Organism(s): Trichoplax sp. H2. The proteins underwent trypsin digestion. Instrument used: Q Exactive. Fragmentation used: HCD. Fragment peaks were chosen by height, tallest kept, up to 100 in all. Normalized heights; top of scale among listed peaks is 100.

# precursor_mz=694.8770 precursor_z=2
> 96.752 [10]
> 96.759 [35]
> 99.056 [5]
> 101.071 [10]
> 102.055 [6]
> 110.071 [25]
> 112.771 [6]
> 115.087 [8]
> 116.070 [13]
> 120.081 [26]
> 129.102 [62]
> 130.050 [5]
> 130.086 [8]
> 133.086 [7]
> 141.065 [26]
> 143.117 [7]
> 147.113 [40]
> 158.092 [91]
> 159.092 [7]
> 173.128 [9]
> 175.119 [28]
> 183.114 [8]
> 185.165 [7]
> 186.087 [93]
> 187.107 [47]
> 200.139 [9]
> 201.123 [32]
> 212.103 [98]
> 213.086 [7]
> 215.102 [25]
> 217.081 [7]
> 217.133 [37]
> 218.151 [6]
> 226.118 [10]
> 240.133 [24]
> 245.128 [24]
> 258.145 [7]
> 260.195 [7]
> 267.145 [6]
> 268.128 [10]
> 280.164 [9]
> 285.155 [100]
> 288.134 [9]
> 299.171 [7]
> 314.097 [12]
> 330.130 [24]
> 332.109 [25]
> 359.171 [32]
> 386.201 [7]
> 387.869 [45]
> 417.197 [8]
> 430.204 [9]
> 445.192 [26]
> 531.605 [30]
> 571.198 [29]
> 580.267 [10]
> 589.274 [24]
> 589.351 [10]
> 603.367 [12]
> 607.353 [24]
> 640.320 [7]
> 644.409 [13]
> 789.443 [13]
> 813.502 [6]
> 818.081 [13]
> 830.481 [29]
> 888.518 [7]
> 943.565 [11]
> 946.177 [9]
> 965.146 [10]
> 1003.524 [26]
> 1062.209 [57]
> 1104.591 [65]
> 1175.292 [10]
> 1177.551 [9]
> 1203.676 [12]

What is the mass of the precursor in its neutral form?
1387.739 Da, from (m/z − 1.00728) × 2.

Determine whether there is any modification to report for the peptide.
No modifications to list.

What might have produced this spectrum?
NAVTDVWTELIK (0.99)

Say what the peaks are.
102.055 is imm E, 129.102 is y1-18, 130.086 is y1-17, 147.113 is y1, 158.092 is a2, 159.092 is imm W, 186.087 is b2, 260.195 is y2, 267.145 is b3-18, 268.128 is b3-17, 285.155 is b3, 386.201 is b4, 603.367 is y5, 789.443 is y6, 888.518 is y7, 1104.591 is y9, 1203.676 is y10

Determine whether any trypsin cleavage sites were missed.
No, none.

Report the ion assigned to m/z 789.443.
Peak m/z 789.443 -> y6: the last 6 residues (WTELIK), charge 1+.

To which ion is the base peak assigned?
The m/z 285.155 peak is b3, meaning the first 3 residues (NAV), charge 1+.